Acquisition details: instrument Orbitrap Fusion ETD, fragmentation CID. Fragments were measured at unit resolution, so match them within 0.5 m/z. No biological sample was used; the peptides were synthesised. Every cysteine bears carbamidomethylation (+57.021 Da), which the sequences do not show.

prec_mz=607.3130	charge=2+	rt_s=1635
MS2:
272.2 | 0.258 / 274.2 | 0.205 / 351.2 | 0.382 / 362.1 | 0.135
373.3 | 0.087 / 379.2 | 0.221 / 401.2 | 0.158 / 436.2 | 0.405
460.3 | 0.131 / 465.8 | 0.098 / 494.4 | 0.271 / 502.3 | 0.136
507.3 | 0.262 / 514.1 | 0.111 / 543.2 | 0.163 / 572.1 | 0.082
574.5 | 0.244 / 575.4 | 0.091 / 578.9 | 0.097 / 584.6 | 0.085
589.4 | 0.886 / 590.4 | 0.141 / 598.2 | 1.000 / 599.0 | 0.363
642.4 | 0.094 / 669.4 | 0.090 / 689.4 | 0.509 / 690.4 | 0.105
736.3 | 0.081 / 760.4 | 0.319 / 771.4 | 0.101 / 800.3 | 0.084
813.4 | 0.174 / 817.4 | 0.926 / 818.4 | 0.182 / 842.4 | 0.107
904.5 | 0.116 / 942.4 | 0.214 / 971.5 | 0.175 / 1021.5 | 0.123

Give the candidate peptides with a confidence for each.
LEEAEQLEPR (99%)

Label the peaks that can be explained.
272.2 is y2 +PR | 401.2 is y3 +E | 642.4 is y5 +QL | 771.4 is y6 +E | 842.4 is y7 +A | 971.5 is y8 +E | 813.4 is b7 | 942.4 is b8 +E | 1021.5 is b9-H2O | 598.2 is prec-H2O++

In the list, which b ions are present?
b7 and b8.